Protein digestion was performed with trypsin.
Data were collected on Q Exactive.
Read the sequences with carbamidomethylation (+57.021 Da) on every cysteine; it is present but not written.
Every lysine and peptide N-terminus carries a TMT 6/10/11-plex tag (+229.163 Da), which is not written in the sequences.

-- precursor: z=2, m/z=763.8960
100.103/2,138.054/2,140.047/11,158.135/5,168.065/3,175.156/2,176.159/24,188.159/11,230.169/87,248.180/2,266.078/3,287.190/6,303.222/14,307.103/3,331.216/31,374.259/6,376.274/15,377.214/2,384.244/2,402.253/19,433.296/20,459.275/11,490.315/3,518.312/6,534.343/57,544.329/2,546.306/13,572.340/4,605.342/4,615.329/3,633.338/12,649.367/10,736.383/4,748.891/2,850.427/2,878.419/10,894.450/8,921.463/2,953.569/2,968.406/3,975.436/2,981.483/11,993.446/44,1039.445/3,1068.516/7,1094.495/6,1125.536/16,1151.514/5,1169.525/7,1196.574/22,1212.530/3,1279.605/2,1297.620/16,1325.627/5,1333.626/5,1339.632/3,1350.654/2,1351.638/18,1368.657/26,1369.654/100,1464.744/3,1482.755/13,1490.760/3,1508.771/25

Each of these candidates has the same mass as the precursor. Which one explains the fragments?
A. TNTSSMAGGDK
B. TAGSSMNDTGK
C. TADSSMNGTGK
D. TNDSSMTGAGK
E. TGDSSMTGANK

B

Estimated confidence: 99%
Identified fragments: 230.169 -> whole tag; 303.222 -> a1; 331.216 -> b1; 374.259 -> a2; 376.274 -> y1; 384.244 -> b2-H2O; 402.253 -> b2; 433.296 -> y2; 459.275 -> b3; 518.312 -> a4; 534.343 -> y3; 546.306 -> b4; 605.342 -> a5; 615.329 -> b5-H2O; 633.338 -> b5; 649.367 -> y4; 850.427 -> a7; 878.419 -> b7; 894.450 -> y6; 975.436 -> b8-H2O; 981.483 -> y7; 993.446 -> b8; 1068.516 -> y8; 1094.495 -> b9; 1125.536 -> y9; 1151.514 -> b10; 1196.574 -> y10